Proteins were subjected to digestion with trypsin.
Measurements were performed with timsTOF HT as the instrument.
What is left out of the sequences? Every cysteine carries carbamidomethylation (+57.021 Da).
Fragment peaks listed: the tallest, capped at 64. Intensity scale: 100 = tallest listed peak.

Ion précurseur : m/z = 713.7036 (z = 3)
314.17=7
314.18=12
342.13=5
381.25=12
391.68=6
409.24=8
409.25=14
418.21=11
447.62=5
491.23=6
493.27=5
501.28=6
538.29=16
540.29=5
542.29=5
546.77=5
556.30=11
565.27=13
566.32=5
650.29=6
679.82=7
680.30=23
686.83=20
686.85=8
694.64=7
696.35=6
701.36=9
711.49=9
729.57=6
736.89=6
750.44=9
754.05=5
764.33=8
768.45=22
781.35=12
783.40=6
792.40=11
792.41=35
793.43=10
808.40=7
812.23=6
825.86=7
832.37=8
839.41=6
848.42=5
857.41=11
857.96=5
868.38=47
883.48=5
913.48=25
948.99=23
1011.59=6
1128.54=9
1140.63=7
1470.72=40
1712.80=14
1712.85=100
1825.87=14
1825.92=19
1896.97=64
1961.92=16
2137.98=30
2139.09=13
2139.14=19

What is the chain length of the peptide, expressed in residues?
19 residues.

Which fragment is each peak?
  418.21 y4
  565.27 y5 +F
  680.30 y6 +D
  781.35 y7 +T
  868.38 y8 +S
  491.23 y9^2 +L
  1128.54 y10 +F
  1470.72 y13 +VDK
  792.41 y14^2 +I
  1712.85 y15 +E
  1825.92 y16 +I
  913.48 y16^2
  1896.97 y17 +A
  948.99 y17^2
  314.17 b3 +EIA
  556.30 b5 +IE
  768.45 b7 +IV
  883.48 b8 +D
  1011.59 b9 +K
  764.33 y7-NH3
  783.40 y14-H2O^2
  848.42 y15-NH3^2
  409.24 b4-H2O
  538.29 b5-H2O
  750.44 b7-H2O
  1140.63 b10-H2O
  2139.09 parent

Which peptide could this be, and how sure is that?
* EIAIEIVDKFLSTDFEGGR (99%)

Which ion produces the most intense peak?
m/z 1712.85 is y15: the last 15 residues (EIVDKFLSTDFEGGR), charge 1+.